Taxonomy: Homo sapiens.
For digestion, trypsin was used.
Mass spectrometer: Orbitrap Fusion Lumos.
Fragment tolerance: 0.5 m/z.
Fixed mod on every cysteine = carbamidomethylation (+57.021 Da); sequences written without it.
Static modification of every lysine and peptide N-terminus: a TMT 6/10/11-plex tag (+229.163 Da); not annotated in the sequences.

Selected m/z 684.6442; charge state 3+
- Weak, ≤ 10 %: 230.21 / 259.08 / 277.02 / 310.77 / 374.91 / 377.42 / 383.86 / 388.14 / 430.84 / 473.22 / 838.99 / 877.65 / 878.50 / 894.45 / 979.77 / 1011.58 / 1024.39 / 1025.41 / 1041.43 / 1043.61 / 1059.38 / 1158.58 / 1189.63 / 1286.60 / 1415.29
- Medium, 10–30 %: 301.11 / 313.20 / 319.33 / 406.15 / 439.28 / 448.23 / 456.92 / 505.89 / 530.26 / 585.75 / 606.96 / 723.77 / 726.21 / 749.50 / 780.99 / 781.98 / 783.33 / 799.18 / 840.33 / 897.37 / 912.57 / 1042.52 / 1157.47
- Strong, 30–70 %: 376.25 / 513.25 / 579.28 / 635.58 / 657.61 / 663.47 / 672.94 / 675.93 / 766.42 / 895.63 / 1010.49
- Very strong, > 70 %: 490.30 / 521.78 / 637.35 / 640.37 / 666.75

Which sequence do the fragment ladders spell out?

Neutral precursor mass: 2050.911 Da, from m/z 684.6442 at charge 3+.

y ladder (C-terminus first), start = water + proton (19.018):
y1 376.25: +357.23 = K(+229.16)
y2 490.30: +114.05 = N
y3 637.35: +147.05 = a mass that would fit F, or M(+15.99)
y4 766.42: +129.07 = E
y5 895.63: +129.21 = E
y6 1042.52: +146.89 = a mass that would fit F, or M(+15.99)
From: last y ion; to: whole peptide (MH+); difference: 1009.40 = a stretch that the mass alone does not identify

The b series is read from the N-terminus and starts from a proton (1.007):
b1 301.11: +300.10 = A with the terminal +229.16
b2 388.14: +87.03 = S
b? 726.21: +338.07 = a stretch that the mass alone does not identify
b? 783.33: +57.12 = G
b? 840.33: +57.00 = G
b? 897.37: +57.04 = G
b? 1010.49: +113.12 = L/I
b? 1157.47: +146.98 = a mass that would fit F, or M(+15.99)
b? 1286.60: +129.13 = E

Partial sequence: AS[338.07]GGGL[146.98]EE[147.05]NK. L stands for leucine or isoleucine, which have the same mass.

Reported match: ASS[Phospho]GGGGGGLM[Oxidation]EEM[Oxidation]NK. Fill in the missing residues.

- S[Phospho]GGG: calculated 338.063, observed 338.07
- M[Oxidation]: calculated 147.035, observed 146.98
- M[Oxidation]: calculated 147.035, observed 147.05
The peptide's calculated mass is 2050.911 Da.

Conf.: strong
Other possibilities: AS[Phospho]SGGGGGGLM[Oxidation]EEM[Oxidation]NK - very weak
Fragment annotation, assuming the first: 301.11 [b1], 319.33 [y3^2+], 376.25 [y1], 377.42 [y1 isotope], 383.86 [y4^2+], 388.14 [b2], 448.23 [y5^2+], 456.92 [b10-H3PO4^2+], 473.22 [y2-NH3], 490.30 [y2], 505.89 [b10^2+], 521.78 [y6^2+], 530.26 [b11-H3PO4^2+], 579.28 [b11^2+], 606.96 [y8^2+], 635.58 [y9^2+], 637.35 [y3], 726.21 [b6], 749.50 [y13^2+], 766.42 [y4], 781.98 [b14^2+], 783.33 [b7], 838.99 [b15^2+], 840.33 [b8], 895.63 [y5], 897.37 [b9], 912.57 [b10-H3PO4], 1010.49 [b10], 1011.58 [b10 isotope], 1024.39 [y6-H2O], 1025.41 [y6-NH3], 1042.52 [y6], 1043.61 [y6 isotope], 1059.38 [b11-H3PO4], 1157.47 [b11], 1158.58 [b11 isotope], 1286.60 [b12]